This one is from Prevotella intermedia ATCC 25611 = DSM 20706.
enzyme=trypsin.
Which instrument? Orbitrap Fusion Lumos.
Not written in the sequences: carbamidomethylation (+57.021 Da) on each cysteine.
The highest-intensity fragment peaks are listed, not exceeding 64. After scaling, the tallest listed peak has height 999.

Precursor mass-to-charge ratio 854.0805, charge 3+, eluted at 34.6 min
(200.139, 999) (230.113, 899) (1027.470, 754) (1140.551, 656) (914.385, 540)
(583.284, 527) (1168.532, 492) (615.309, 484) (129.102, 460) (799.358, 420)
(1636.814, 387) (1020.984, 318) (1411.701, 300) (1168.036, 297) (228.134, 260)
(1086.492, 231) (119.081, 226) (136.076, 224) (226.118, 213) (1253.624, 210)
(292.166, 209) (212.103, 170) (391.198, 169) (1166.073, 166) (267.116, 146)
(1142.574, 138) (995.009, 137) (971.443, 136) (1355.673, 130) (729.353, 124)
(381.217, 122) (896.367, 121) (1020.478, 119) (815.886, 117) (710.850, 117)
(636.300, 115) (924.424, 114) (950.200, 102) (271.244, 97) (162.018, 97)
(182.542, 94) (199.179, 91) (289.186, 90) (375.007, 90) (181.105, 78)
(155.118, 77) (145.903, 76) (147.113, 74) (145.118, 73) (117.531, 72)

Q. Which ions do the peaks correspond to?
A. 136.08: imm Y, 212.10: b2-H2O, 226.12: int PQ, 230.11: b2, 292.17: int YK, 583.28: y5, 636.30: b5, 710.85: b12 2+, 799.36: y7, 896.37: y8-H2O, 914.39: y8, 924.42: b7, 1020.48: y18 2+, 1027.47: y9, 1140.55: y10, 1166.07: y20 2+, 1253.62: y11, 1411.70: y13, 1636.81: y15

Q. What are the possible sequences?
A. TQYKN(+0.98)CKPQGTIIIDTDSFSSR (0.98)

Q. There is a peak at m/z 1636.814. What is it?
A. It is y15 at m/z 1636.814: the last 15 residues (PQGTIIIDTDSFSSR), charge 1+.

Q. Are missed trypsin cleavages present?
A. Cleavage was missed after K4, for a total of 1.

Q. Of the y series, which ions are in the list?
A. y5, y7, y8, y9, y10, y11, y13, y15, y18 and y20.

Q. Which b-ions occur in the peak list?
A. b2, b5, b7 and b12.